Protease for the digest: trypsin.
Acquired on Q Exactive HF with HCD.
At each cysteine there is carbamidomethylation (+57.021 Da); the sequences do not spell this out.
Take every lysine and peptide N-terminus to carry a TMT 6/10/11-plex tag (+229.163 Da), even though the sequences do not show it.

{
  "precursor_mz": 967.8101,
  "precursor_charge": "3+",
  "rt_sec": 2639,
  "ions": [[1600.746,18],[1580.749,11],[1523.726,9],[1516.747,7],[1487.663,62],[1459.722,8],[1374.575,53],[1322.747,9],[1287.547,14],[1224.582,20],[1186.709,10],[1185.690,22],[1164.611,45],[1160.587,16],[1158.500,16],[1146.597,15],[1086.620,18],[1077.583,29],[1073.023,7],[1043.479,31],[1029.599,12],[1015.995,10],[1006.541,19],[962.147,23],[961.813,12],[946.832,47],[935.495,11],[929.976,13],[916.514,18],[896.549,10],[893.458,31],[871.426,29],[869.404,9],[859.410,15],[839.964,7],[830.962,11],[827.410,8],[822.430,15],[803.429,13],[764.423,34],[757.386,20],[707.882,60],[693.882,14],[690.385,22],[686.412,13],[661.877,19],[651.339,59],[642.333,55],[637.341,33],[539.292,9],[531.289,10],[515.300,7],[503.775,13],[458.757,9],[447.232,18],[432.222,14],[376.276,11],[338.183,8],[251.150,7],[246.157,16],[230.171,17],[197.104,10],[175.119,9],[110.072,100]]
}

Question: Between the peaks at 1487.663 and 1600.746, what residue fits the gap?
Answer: The residue mass of leucine or isoleucine (L/I) is 113.084, which matches the gap of 113.083.

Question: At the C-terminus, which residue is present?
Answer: Arginine, i.e. R.

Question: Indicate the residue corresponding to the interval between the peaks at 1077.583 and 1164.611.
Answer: Peak-to-peak difference 87.028; matches serine (S), residue mass 87.032.

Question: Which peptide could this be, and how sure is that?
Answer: EVSYNALASHIISEDGDNPEVGEAR
Est. probability: 0.98
Close rivals: none found

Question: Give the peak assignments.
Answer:
110.072: imm(H)
175.119: y1
230.171: whole tag
246.157: y2
251.150: internal HI
338.183: internal SHI
432.222: y4
531.289: y5
651.339: b10++
707.882: b11++
757.386: y7
764.423: b12++
869.404: y16++
871.426: y8
893.458: b6
929.976: b15++
961.813: prec-H2O+++
962.147: prec-H2O+++ isotope
1006.541: b7
1015.995: b17++
1043.479: y10
1073.023: b18++
1077.583: b8
1146.597: b9-H2O
1158.500: y11
1164.611: b9
1287.547: y12
1374.575: y13
1487.663: y14
1600.746: y15
Probable co-eluting peptide: AGSNMLLIGVHGPTTPCEEVSM(+15.99)K, charge 3, m/z 968.17; its peaks: y1 376.276, b6 803.429, b7 916.514, b8 1029.599, b9 1086.620, b10 1185.690, y8 1224.582, b11 1322.747, y11 1523.726, y12 1580.749